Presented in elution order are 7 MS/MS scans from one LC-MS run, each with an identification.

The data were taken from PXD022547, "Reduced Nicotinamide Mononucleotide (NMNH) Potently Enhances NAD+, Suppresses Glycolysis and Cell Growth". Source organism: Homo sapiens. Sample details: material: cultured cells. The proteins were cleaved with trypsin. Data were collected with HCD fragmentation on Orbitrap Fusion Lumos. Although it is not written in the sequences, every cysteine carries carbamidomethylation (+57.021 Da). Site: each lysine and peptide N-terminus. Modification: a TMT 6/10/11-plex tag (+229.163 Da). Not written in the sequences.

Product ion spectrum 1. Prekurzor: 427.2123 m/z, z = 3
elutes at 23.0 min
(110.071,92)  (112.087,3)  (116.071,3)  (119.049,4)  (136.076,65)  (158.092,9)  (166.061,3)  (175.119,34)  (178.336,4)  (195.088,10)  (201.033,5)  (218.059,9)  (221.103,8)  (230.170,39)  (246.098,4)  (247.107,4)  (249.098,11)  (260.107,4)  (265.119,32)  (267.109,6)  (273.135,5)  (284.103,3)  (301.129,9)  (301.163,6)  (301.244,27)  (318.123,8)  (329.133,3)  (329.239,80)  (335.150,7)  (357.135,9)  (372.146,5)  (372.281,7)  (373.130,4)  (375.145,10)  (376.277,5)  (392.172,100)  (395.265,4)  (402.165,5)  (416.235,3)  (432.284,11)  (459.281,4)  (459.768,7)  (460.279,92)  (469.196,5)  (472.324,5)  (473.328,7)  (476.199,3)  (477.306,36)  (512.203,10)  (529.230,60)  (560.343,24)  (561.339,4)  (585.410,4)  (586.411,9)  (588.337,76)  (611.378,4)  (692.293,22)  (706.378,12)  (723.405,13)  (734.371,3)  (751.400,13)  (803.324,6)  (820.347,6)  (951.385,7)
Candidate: VMQYHGCR
Chance of being right: 0.99
PTMs: only the fixed ones
Ion assignments:
(110.071,92)[immonium H]  (112.087,3)[immonium R-NH3]  (116.071,3)[?]  (119.049,4)[?]  (136.076,65)[immonium Y]  (158.092,9)[y1-NH3]  (166.061,3)[?]  (175.119,34)[y1]  (178.336,4)[?]  (195.088,10)[internal HG]  (201.033,5)[?]  (218.059,9)[internal GC]  (221.103,8)[?]  (230.170,39)[intact tag]  (246.098,4)[?]  (247.107,4)[?]  (249.098,11)[?]  (260.107,4)[internal MQ]  (265.119,32)[y4²⁺]  (267.109,6)[?]  (273.135,5)[internal YH-CO]  (284.103,3)[?]  (301.129,9)[internal YH]  (301.163,6)[?]  (301.244,27)[a1]  (318.123,8)[y2-NH3]  (329.133,3)[?]  (329.239,80)[b1]  (335.150,7)[y2]  (357.135,9)[?]  (372.146,5)[?]  (372.281,7)[?]  (373.130,4)[?]  (375.145,10)[y3-NH3]  (376.277,5)[?]  (392.172,100)[y3]  (395.265,4)[?]  (402.165,5)[y6-NH3²⁺]  (416.235,3)[?]  (432.284,11)[a2]  (459.281,4)[?]  (459.768,7)[?]  (460.279,92)[b2]  (469.196,5)[?]  (472.324,5)[?]  (473.328,7)[?]  (476.199,3)[y7²⁺]  (477.306,36)[?]  (512.203,10)[y4-NH3]  (529.230,60)[y4]  (560.343,24)[a3]  (561.339,4)[?]  (585.410,4)[?]  (586.411,9)[?]  (588.337,76)[b3]  (611.378,4)[?]  (692.293,22)[y5]  (706.378,12)[?]  (723.405,13)[a4]  (734.371,3)[b4-NH3]  (751.400,13)[b4]  (803.324,6)[y6-NH3]  (820.347,6)[y6]  (951.385,7)[y7]

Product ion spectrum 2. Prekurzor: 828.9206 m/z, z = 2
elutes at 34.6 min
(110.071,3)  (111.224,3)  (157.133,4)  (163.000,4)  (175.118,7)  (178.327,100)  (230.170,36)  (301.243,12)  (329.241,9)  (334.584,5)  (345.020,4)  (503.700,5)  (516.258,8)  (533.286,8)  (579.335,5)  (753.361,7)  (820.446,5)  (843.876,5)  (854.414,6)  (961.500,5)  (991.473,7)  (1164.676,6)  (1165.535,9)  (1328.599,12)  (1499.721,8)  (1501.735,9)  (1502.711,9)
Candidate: VYSSHTGYPGGFR
Chance of being right: 0.99
PTMs: only the fixed ones
Ion assignments:
(110.071,3)[immonium H]  (111.224,3)[?]  (157.133,4)[?]  (163.000,4)[?]  (175.118,7)[y1]  (178.327,100)[?]  (230.170,36)[intact tag]  (301.243,12)[a1]  (329.241,9)[b1]  (334.584,5)[?]  (345.020,4)[?]  (503.700,5)[?]  (516.258,8)[y5-NH3]  (533.286,8)[y5]  (579.335,5)[b3]  (753.361,7)[y7]  (820.446,5)[?]  (843.876,5)[?]  (854.414,6)[y8]  (961.500,5)[b7]  (991.473,7)[y9]  (1164.676,6)[?]  (1165.535,9)[y11]  (1328.599,12)[y12]  (1499.721,8)[?]  (1501.735,9)[?]  (1502.711,9)[?]

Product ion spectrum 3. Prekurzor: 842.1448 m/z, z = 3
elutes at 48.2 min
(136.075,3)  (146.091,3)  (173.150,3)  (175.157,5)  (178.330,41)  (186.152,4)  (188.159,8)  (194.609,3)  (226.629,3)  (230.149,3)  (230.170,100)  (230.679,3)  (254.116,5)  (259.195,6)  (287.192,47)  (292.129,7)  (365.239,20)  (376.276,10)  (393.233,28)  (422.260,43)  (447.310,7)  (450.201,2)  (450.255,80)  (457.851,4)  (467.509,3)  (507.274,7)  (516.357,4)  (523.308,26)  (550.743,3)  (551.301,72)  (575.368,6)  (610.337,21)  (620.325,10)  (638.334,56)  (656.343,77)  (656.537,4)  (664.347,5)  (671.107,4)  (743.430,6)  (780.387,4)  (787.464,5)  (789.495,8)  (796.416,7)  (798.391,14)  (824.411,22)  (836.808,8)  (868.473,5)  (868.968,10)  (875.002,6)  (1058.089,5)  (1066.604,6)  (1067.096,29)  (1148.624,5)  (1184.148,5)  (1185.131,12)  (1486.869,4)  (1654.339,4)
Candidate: YPSSISSSPQKDLTQAK
Chance of being right: 0.90
PTMs: only the fixed ones
Ion assignments:
(136.075,3)[immonium Y]  (146.091,3)[?]  (173.150,3)[?]  (175.157,5)[?]  (178.330,41)[?]  (186.152,4)[?]  (188.159,8)[?]  (194.609,3)[?]  (226.629,3)[?]  (230.149,3)[?]  (230.170,100)[intact tag]  (230.679,3)[?]  (254.116,5)[?]  (259.195,6)[?]  (287.192,47)[?]  (292.129,7)[?]  (365.239,20)[a1]  (376.276,10)[y1]  (393.233,28)[b1]  (422.260,43)[?]  (447.310,7)[y2]  (450.201,2)[?]  (450.255,80)[?]  (457.851,4)[?]  (467.509,3)[?]  (507.274,7)[?]  (516.357,4)[?]  (523.308,26)[?]  (550.743,3)[?]  (551.301,72)[?]  (575.368,6)[y3]  (610.337,21)[?]  (620.325,10)[?]  (638.334,56)[?]  (656.343,77)[?]  (656.537,4)[?]  (664.347,5)[b4]  (671.107,4)[?]  (743.430,6)[?]  (780.387,4)[?]  (787.464,5)[y10²⁺]  (789.495,8)[y5]  (796.416,7)[?]  (798.391,14)[?]  (824.411,22)[?]  (836.808,8)[?]  (868.473,5)[b12²⁺]  (868.968,10)[b12²⁺ isotope]  (875.002,6)[?]  (1058.089,5)[y16-NH3²⁺]  (1066.604,6)[y16²⁺]  (1067.096,29)[?]  (1148.624,5)[?]  (1184.148,5)[?]  (1185.131,12)[?]  (1486.869,4)[?]  (1654.339,4)[?]

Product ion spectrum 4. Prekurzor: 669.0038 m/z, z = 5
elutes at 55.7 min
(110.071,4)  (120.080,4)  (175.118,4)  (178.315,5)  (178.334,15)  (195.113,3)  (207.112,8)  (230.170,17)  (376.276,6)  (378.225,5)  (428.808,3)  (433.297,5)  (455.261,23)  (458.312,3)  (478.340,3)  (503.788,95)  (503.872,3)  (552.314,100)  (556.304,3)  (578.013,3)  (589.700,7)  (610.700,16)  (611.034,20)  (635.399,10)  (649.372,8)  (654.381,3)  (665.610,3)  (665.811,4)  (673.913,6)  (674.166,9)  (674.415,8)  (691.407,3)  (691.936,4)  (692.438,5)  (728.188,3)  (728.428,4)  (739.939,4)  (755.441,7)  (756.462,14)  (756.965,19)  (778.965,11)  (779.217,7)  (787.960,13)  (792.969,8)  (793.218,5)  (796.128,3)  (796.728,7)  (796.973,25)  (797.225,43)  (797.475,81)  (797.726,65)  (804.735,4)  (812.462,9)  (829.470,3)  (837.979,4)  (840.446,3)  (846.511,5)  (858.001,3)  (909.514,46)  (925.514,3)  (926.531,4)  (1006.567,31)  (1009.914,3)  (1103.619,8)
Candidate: GVLKVGQEIEVRPGIVSKDSEGK
Chance of being right: 0.90
PTMs: only the fixed ones
Ion assignments:
(110.071,4)[?]  (120.080,4)[?]  (175.118,4)[?]  (178.315,5)[?]  (178.334,15)[?]  (195.113,3)[?]  (207.112,8)[?]  (230.170,17)[intact tag]  (376.276,6)[y1]  (378.225,5)[?]  (428.808,3)[b4²⁺]  (433.297,5)[y2]  (455.261,23)[?]  (458.312,3)[?]  (478.340,3)[b5²⁺]  (503.788,95)[?]  (503.872,3)[?]  (552.314,100)[?]  (556.304,3)[?]  (578.013,3)[?]  (589.700,7)[b12³⁺]  (610.700,16)[y13³⁺]  (611.034,20)[y13³⁺ isotope]  (635.399,10)[b8²⁺]  (649.372,8)[y4]  (654.381,3)[y8²⁺]  (665.610,3)[?]  (665.811,4)[?]  (673.913,6)[?]  (674.166,9)[?]  (674.415,8)[?]  (691.407,3)[y15³⁺]  (691.936,4)[b9²⁺]  (692.438,5)[b9²⁺ isotope]  (728.188,3)[?]  (728.428,4)[?]  (739.939,4)[?]  (755.441,7)[?]  (756.462,14)[b10²⁺]  (756.965,19)[b10²⁺ isotope]  (778.965,11)[?]  (779.217,7)[?]  (787.960,13)[y11²⁺]  (792.969,8)[?]  (793.218,5)[?]  (796.128,3)[?]  (796.728,7)[?]  (796.973,25)[?]  (797.225,43)[?]  (797.475,81)[?]  (797.726,65)[?]  (804.735,4)[?]  (812.462,9)[?]  (829.470,3)[?]  (837.979,4)[?]  (840.446,3)[?]  (846.511,5)[?]  (858.001,3)[?]  (909.514,46)[?]  (925.514,3)[?]  (926.531,4)[?]  (1006.567,31)[?]  (1009.914,3)[?]  (1103.619,8)[?]

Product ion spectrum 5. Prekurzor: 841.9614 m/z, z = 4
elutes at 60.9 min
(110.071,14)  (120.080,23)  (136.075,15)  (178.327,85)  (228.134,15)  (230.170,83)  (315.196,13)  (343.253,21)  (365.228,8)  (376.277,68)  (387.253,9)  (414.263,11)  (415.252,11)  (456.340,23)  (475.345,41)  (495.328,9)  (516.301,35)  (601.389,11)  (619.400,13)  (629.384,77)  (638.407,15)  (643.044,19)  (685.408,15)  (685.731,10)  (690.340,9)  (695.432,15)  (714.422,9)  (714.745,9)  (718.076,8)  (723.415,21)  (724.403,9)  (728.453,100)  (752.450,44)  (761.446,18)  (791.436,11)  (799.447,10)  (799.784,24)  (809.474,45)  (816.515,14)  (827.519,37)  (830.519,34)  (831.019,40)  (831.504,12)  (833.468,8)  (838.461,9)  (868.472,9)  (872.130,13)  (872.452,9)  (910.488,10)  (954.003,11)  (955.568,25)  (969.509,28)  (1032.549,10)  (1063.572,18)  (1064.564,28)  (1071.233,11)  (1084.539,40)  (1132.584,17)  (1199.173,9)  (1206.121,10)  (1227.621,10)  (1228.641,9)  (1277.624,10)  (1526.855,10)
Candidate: GQTLVVQFTVKHEQNIDCGGGYVK
Chance of being right: 0.99
PTMs: only the fixed ones
Ion assignments:
(110.071,14)[immonium H]  (120.080,23)[immonium F]  (136.075,15)[immonium Y]  (178.327,85)[?]  (228.134,15)[internal VQ]  (230.170,83)[intact tag]  (315.196,13)[?]  (343.253,21)[?]  (365.228,8)[?]  (376.277,68)[y1]  (387.253,9)[a2]  (414.263,11)[?]  (415.252,11)[b2]  (456.340,23)[?]  (475.345,41)[y2]  (495.328,9)[internal KH]  (516.301,35)[b3]  (601.389,11)[a4]  (619.400,13)[?]  (629.384,77)[b4]  (638.407,15)[y3]  (643.044,19)[?]  (685.408,15)[b14³⁺]  (685.731,10)[?]  (690.340,9)[?]  (695.432,15)[y4]  (714.422,9)[?]  (714.745,9)[?]  (718.076,8)[?]  (723.415,21)[b15³⁺]  (724.403,9)[?]  (728.453,100)[b5]  (752.450,44)[y5]  (761.446,18)[?]  (791.436,11)[?]  (799.447,10)[b17³⁺]  (799.784,24)[b17³⁺ isotope]  (809.474,45)[y6]  (816.515,14)[?]  (827.519,37)[b6]  (830.519,34)[b11²⁺]  (831.019,40)[b11²⁺ isotope]  (831.504,12)[?]  (833.468,8)[?]  (838.461,9)[?]  (868.472,9)[?]  (872.130,13)[?]  (872.452,9)[?]  (910.488,10)[?]  (954.003,11)[?]  (955.568,25)[b7]  (969.509,28)[y7]  (1032.549,10)[?]  (1063.572,18)[?]  (1064.564,28)[?]  (1071.233,11)[?]  (1084.539,40)[y8]  (1132.584,17)[?]  (1199.173,9)[?]  (1206.121,10)[?]  (1227.621,10)[?]  (1228.641,9)[?]  (1277.624,10)[?]  (1526.855,10)[?]

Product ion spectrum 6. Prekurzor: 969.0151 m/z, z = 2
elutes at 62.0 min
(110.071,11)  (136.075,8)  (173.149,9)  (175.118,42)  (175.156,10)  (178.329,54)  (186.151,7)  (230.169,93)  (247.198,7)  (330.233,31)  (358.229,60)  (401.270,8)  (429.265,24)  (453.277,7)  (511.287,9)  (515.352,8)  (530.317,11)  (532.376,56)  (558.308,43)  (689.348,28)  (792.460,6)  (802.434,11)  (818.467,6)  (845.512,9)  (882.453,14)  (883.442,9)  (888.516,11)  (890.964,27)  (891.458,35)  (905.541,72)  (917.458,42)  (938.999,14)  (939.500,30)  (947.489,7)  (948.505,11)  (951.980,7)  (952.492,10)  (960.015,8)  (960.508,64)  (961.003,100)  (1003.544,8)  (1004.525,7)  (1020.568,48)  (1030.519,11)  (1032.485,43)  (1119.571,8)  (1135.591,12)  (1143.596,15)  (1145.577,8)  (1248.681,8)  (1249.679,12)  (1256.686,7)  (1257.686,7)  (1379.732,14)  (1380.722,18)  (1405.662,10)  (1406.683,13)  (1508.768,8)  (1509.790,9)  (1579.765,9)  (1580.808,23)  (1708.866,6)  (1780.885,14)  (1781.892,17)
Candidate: QAEMLDDLMEKR
Chance of being right: 0.99
PTMs: only the fixed ones
Ion assignments:
(110.071,11)[?]  (136.075,8)[?]  (173.149,9)[?]  (175.118,42)[y1]  (175.156,10)[?]  (178.329,54)[?]  (186.151,7)[?]  (230.169,93)[intact tag]  (247.198,7)[?]  (330.233,31)[a1]  (358.229,60)[b1]  (401.270,8)[a2]  (429.265,24)[b2]  (453.277,7)[?]  (511.287,9)[?]  (515.352,8)[y2-NH3]  (530.317,11)[a3]  (532.376,56)[y2]  (558.308,43)[b3]  (689.348,28)[b4]  (792.460,6)[y4]  (802.434,11)[b5]  (818.467,6)[?]  (845.512,9)[?]  (882.453,14)[?]  (883.442,9)[?]  (888.516,11)[y5-NH3]  (890.964,27)[?]  (891.458,35)[?]  (905.541,72)[y5]  (917.458,42)[b6]  (938.999,14)[?]  (939.500,30)[?]  (947.489,7)[?]  (948.505,11)[?]  (951.980,7)[?]  (952.492,10)[?]  (960.015,8)[precursor-H2O²⁺]  (960.508,64)[precursor-NH3²⁺]  (961.003,100)[precursor-NH3²⁺ isotope]  (1003.544,8)[y6-NH3]  (1004.525,7)[?]  (1020.568,48)[y6]  (1030.519,11)[?]  (1032.485,43)[b7]  (1119.571,8)[?]  (1135.591,12)[y7]  (1143.596,15)[?]  (1145.577,8)[b8]  (1248.681,8)[y8]  (1249.679,12)[y8 isotope]  (1256.686,7)[?]  (1257.686,7)[?]  (1379.732,14)[y9]  (1380.722,18)[?]  (1405.662,10)[b10]  (1406.683,13)[?]  (1508.768,8)[y10]  (1509.790,9)[?]  (1579.765,9)[?]  (1580.808,23)[?]  (1708.866,6)[?]  (1780.885,14)[?]  (1781.892,17)[?]

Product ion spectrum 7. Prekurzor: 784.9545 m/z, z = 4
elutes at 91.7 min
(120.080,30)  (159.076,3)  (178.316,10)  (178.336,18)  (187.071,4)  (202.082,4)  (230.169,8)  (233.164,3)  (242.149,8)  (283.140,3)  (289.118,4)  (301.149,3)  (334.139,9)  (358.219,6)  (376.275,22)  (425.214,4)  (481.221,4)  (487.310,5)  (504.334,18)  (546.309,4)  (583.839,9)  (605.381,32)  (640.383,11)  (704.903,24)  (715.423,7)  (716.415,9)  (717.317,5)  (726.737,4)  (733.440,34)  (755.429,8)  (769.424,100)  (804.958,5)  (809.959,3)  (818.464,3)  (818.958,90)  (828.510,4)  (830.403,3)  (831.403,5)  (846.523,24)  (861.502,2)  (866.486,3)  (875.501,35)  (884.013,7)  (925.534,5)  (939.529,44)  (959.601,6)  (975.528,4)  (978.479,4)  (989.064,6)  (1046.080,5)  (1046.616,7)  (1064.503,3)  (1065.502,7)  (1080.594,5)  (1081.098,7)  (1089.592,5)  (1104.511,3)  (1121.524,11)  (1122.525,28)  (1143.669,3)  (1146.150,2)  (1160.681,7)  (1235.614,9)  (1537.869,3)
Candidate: LTPRPTAAELEEVLQVNSLIQTQK
Chance of being right: 0.99
PTMs: only the fixed ones
Ion assignments:
(120.080,30)[?]  (159.076,3)[?]  (178.316,10)[?]  (178.336,18)[?]  (187.071,4)[?]  (202.082,4)[internal NS]  (230.169,8)[intact tag]  (233.164,3)[?]  (242.149,8)[internal LQ]  (283.140,3)[internal VNS-H2O]  (289.118,4)[?]  (301.149,3)[internal VNS]  (334.139,9)[?]  (358.219,6)[y4-H2O²⁺]  (376.275,22)[y1]  (425.214,4)[?]  (481.221,4)[?]  (487.310,5)[y2-NH3]  (504.334,18)[y2]  (546.309,4)[?]  (583.839,9)[b9²⁺]  (605.381,32)[y3]  (640.383,11)[b10²⁺]  (704.903,24)[b11²⁺]  (715.423,7)[y4-H2O]  (716.415,9)[y4-NH3]  (717.317,5)[?]  (726.737,4)[?]  (733.440,34)[y4]  (755.429,8)[?]  (769.424,100)[b12²⁺]  (804.958,5)[?]  (809.959,3)[b13-H2O²⁺]  (818.464,3)[?]  (818.958,90)[b13²⁺]  (828.510,4)[y5-H2O]  (830.403,3)[?]  (831.403,5)[?]  (846.523,24)[y5]  (861.502,2)[?]  (866.486,3)[?]  (875.501,35)[b14²⁺]  (884.013,7)[?]  (925.534,5)[?]  (939.529,44)[b15²⁺]  (959.601,6)[y6]  (975.528,4)[?]  (978.479,4)[?]  (989.064,6)[b16²⁺]  (1046.080,5)[b17²⁺]  (1046.616,7)[?]  (1064.503,3)[?]  (1065.502,7)[?]  (1080.594,5)[b18-H2O²⁺]  (1081.098,7)[b18-H2O²⁺ isotope]  (1089.592,5)[b18²⁺]  (1104.511,3)[?]  (1121.524,11)[?]  (1122.525,28)[?]  (1143.669,3)[?]  (1146.150,2)[b19²⁺]  (1160.681,7)[y8]  (1235.614,9)[?]  (1537.869,3)[?]